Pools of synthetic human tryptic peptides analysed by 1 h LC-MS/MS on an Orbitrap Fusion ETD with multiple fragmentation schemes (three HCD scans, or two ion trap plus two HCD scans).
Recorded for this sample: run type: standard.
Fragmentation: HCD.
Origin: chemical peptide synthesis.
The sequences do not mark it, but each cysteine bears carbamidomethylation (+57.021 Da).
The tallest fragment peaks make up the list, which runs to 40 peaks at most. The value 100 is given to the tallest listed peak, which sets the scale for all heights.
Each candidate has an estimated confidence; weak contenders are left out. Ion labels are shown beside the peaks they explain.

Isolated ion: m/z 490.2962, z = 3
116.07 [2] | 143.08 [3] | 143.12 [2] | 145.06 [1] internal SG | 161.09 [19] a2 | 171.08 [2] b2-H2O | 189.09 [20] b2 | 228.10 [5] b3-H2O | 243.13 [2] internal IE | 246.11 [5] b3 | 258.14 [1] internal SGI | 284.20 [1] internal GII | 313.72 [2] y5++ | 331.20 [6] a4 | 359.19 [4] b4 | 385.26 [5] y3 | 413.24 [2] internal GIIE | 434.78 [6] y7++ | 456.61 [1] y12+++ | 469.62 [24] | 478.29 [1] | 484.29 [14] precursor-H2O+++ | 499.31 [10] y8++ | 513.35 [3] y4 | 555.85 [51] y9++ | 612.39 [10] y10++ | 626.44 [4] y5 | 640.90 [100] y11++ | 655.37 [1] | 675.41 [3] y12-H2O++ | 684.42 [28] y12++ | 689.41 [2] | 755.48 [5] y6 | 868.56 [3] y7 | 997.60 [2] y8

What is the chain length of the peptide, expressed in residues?
Its length is 13 residues.

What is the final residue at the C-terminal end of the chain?
Residue: arginine (R).

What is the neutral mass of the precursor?
Mass (neutral) 1467.867 Da, computed as (m/z − 1.00728) × 3.

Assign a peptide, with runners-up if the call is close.
1) TSGIIEIEIKPLR	99%